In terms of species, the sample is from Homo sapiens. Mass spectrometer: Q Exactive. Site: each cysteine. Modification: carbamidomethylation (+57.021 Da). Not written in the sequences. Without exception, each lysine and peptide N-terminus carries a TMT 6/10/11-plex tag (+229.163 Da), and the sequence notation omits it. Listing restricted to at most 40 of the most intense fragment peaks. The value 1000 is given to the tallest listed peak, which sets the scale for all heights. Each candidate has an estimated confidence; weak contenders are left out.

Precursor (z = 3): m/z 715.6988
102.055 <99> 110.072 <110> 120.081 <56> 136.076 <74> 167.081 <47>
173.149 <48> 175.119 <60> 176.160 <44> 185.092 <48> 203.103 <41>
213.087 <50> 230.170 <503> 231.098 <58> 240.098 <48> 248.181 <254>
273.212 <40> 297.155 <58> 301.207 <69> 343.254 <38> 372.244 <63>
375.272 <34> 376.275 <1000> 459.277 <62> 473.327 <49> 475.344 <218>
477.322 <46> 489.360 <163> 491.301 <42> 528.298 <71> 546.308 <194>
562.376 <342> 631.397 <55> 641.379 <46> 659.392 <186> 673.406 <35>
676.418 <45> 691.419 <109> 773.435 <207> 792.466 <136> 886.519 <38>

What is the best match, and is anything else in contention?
{"AASSLNLS(+79.97)NGETESVK": "near certain"}

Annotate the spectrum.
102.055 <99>[E immonium] 110.072 <110>[n/a] 120.081 <56>[n/a] 136.076 <74>[n/a] 167.081 <47>[n/a]
173.149 <48>[n/a] 175.119 <60>[n/a] 176.160 <44>[n/a] 185.092 <48>[n/a] 203.103 <41>[internal-ET-CO]
213.087 <50>[internal-ET-H2O] 230.170 <503>[intact tag] 231.098 <58>[internal-ET] 240.098 <48>[n/a] 248.181 <254>[n/a]
273.212 <40>[a1] 297.155 <58>[n/a] 301.207 <69>[b1] 343.254 <38>[n/a] 372.244 <63>[b2]
375.272 <34>[n/a] 376.275 <1000>[y1] 459.277 <62>[b3] 473.327 <49>[n/a] 475.344 <218>[y2]
477.322 <46>[n/a] 489.360 <163>[n/a] 491.301 <42>[n/a] 528.298 <71>[b4-H2O] 546.308 <194>[b4]
562.376 <342>[y3] 631.397 <55>[a5] 641.379 <46>[b5-H2O] 659.392 <186>[b5] 673.406 <35>[y4-H2O]
676.418 <45>[n/a] 691.419 <109>[y4] 773.435 <207>[b6] 792.466 <136>[y5] 886.519 <38>[b7]

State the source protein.
Mitogen-activated protein kinase kinase kinase kinase 4 (MAP4K4, O95819), residues 798 to 813.

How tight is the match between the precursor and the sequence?
The error is -1.0 ppm, given a calculated m/z of 715.6995.

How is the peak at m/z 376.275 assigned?
m/z 376.275 is assigned as y1, that is, the last residue (K), charge 1+.